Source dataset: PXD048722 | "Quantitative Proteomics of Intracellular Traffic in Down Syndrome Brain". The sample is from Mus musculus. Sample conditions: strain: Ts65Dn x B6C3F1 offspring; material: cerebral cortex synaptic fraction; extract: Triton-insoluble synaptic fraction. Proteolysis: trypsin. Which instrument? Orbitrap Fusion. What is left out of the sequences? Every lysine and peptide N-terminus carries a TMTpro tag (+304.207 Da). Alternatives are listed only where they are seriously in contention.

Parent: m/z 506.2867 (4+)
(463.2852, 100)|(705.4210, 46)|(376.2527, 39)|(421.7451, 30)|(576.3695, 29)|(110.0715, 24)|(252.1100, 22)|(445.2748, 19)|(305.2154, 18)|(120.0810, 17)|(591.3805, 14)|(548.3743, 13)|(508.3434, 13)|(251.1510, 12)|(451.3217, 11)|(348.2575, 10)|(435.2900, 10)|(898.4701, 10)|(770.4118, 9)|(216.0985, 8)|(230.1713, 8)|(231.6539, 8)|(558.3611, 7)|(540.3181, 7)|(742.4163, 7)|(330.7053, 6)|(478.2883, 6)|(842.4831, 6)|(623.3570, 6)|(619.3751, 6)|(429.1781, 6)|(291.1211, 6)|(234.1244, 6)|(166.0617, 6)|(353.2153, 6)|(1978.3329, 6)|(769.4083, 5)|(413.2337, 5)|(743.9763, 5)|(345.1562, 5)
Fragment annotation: y1 = 451.3217, y2 = 508.3434, y3 = 591.3805, y4(2+) = 353.2153, y5 = 842.4831, y5(2+) = 421.7451, y6(2+) = 478.2883, b1 = 376.2527, b2 = 463.2852, b3 = 576.3695, y5-17(2+) = 413.2337, b2-18 = 445.2748, b3-18 = 558.3611, a1 = 348.2575, a2 = 435.2900, a3 = 548.3743, int. NT = 216.0985, int. IH = 251.1510, int. HN = 252.1100, immonium H = 110.0715, immonium F = 120.0810, tag ion = 305.2154
Peptide call: ASLENTFIHNT[Dehydrated]GK
Match confidence: high, 90%
Modified residues: dehydration on T11; Precursor mass error: -0.7 ppm; Species: Mus musculus; Order taken from the database: E4-F7